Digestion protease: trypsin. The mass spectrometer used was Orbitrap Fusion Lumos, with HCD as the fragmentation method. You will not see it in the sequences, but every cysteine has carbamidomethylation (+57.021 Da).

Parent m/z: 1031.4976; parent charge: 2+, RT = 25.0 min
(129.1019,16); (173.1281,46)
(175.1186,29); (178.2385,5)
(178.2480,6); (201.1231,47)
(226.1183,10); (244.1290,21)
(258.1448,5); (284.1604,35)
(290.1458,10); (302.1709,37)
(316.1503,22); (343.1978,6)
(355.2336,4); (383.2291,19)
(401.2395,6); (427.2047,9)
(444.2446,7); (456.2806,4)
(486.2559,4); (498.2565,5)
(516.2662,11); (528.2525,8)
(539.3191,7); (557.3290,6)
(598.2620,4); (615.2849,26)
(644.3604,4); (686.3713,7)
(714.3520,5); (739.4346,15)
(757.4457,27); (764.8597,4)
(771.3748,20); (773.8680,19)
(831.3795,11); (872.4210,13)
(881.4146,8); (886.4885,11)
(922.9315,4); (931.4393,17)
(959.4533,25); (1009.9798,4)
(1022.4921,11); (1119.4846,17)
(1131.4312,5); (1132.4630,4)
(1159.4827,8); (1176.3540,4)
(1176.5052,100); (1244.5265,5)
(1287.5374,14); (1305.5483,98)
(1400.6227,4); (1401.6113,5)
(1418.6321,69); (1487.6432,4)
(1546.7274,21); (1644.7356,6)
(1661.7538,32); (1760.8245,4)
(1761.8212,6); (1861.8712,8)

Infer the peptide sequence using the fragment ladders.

The neutral mass is 2060.981 Da for the 2+ precursor at m/z 1031.4976.

y series, C-terminal end first, starting from the mass of water plus a proton (19.018):
y1 175.1186: +156.1008 = R
y2 290.1458: +115.0272 = D
y3 427.2047: +137.0589 = H
y4 528.2525: +101.0478 = T
y5 615.2849: +87.0324 = S
y6 714.3520: +99.0671 = V
y7 771.3748: +57.0228 = G
y8 872.4210: +101.0462 = T
y9 959.4533: +87.0323 = S
y10 1119.4846: +160.0313 = C(+57.02)
y11 1176.5052: +57.0206 = G
y12 1305.5483: +129.0431 = E
y13 1418.6321: +113.0838 = L/I
y14 1546.7274: +128.0953 = K
y15 1661.7538: +115.0264 = D
y16 1760.8245: +99.0707 = V
y17 1861.8712: +101.0467 = T
The whole peptide (MH+) lies 200.12 above the last y ion, matching possibly L/I + S, or T + V

Stepping through the b ions from the N-terminus, beginning from a proton (1.007):
b2 201.1231: +200.1158 = possibly L/I + S, or T + V
b3 302.1709: +101.0478 = T
b4 401.2395: +99.0686 = V
b5 516.2662: +115.0267 = D
b6 644.3604: +128.0942 = K
b7 757.4457: +113.0853 = L/I
b8 886.4885: +129.0428 = E

Reading, N- to C-terminus: [200.1158 Da]TVDKLEGCSTGVSTHDR (unresolved stretches are given as masses). Mass does not tell L from I, so L stands for either.

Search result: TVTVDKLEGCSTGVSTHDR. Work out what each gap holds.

200.1158 Da is TV, whose residues add up to 200.116.
The peptide's calculated mass is 2060.980 Da.

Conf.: almost certain
Marked peaks: 173.1281 = a2, 175.1186 = y1, 201.1231 = b2, 244.1290 = int(DK), 258.1448 = int(TGV), 284.1604 = b3-H2O, 290.1458 = y2, 302.1709 = b3, 316.1503 = int(TVD), 343.1978 = int(VDK), 383.2291 = b4-H2O, 401.2395 = b4, 427.2047 = y3, 444.2446 = int(TVDK), 456.2806 = int(VDKL), 486.2559 = int(DKLE), 498.2565 = b5-H2O, 516.2662 = b5, 528.2525 = y4, 598.2620 = y5-NH3, 615.2849 = y5, 644.3604 = b6, 714.3520 = y6, 739.4346 = b7-H2O, 757.4457 = b7, 764.8597 = y14-H2O²⁺, 771.3748 = y7, 773.8680 = y14²⁺, 831.3795 = y15²⁺, 872.4210 = y8, 886.4885 = b8, 922.9315 = y17-NH3²⁺, 931.4393 = y17²⁺, 959.4533 = y9, 1022.4921 = p-H2O²⁺, 1119.4846 = y10, 1159.4827 = y11-NH3, 1176.5052 = y11, 1287.5374 = y12-H2O, 1305.5483 = y12, 1400.6227 = y13-H2O, 1401.6113 = y13-NH3, 1418.6321 = y13, 1546.7274 = y14, 1644.7356 = y15-NH3, 1661.7538 = y15, 1760.8245 = y16, 1761.8212 = y16 M+1, 1861.8712 = y17